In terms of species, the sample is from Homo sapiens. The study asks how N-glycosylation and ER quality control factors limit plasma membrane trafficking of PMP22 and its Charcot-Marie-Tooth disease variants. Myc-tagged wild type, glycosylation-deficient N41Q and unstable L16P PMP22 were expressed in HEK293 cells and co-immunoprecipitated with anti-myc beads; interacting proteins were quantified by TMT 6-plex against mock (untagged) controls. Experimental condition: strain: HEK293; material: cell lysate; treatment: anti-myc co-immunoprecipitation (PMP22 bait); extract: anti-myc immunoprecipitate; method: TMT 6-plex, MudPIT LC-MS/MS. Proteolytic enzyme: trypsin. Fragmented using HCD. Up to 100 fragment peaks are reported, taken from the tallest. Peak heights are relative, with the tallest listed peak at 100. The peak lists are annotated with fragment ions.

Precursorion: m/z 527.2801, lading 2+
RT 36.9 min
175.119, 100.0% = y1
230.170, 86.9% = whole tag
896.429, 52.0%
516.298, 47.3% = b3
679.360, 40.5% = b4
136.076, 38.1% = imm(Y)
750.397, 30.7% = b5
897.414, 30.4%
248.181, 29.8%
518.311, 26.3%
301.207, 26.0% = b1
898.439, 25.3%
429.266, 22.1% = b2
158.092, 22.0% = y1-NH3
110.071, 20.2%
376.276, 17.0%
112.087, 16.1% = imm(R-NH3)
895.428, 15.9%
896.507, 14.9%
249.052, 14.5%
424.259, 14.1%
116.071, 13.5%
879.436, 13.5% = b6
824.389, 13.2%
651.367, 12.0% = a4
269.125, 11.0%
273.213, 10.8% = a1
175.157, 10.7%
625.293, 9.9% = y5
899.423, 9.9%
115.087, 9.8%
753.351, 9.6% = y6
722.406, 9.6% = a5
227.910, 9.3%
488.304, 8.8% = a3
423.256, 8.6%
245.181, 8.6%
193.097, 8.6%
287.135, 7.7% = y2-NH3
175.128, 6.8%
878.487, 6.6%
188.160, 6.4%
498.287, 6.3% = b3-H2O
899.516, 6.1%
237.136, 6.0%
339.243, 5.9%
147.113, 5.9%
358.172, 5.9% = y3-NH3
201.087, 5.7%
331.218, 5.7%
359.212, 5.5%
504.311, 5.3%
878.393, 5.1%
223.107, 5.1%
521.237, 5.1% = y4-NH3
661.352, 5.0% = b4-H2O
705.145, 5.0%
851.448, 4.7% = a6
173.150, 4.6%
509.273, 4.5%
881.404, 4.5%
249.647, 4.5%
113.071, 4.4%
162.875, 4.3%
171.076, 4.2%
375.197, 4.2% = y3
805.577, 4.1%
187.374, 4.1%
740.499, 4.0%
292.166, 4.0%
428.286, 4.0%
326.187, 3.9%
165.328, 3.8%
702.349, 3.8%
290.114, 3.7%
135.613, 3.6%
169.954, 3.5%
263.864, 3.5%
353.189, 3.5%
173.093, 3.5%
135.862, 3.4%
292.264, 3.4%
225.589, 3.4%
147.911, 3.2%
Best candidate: (+229.16)-AQSYAER
Confidence: 0.99
Chemical formula: C42[13C]4H73N12[15N]O15 | Bond coverage: 6 of 6 | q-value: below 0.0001 | Protein's organism: Homo sapiens | Measured neutral mass: 1052.546 Da | Order not shown by the fragments: none